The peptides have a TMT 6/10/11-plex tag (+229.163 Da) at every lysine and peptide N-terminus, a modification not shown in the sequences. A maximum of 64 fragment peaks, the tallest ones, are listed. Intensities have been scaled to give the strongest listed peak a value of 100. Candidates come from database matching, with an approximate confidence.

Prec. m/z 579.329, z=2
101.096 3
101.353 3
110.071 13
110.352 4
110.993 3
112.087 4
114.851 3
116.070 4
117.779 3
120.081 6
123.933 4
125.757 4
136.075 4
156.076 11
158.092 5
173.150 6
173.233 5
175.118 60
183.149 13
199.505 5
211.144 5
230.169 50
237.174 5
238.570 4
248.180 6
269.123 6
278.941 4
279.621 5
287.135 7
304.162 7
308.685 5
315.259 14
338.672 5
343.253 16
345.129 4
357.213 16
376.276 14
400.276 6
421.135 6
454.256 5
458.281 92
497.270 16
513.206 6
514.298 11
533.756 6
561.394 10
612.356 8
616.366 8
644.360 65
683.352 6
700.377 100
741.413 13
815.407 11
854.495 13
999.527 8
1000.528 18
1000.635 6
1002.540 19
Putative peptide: LDWPIER [0.99]
PTMs: only the fixed ones | Calculated monoisotopic mass: 1156.6443 Da | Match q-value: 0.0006 | Protein's organism: Canis lupus | Measured neutral mass: 1156.643 Da | Order not fixed by the main ion series: none
Peak assignments:
y5 700.377
b2 458.281
b3 644.360
y1 175.118
cleaved tag 230.169
y4-NH3 497.270
b1 343.253
a1 315.259
int PI-CO 183.149
b4 741.413
b5 854.495
y4 514.298
y6 815.407
a3 616.366
y2-NH3 287.135
y2 304.162
y5-NH3 683.352
y1-NH3 158.092
int PI 211.144
R-NH3 immonium 112.087

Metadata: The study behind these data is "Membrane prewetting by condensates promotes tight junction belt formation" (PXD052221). Source species: Canis lupus familiaris. Experimental condition: strain: MDCK-II. Proteins were digested with trypsin. Run on Orbitrap Fusion Lumos.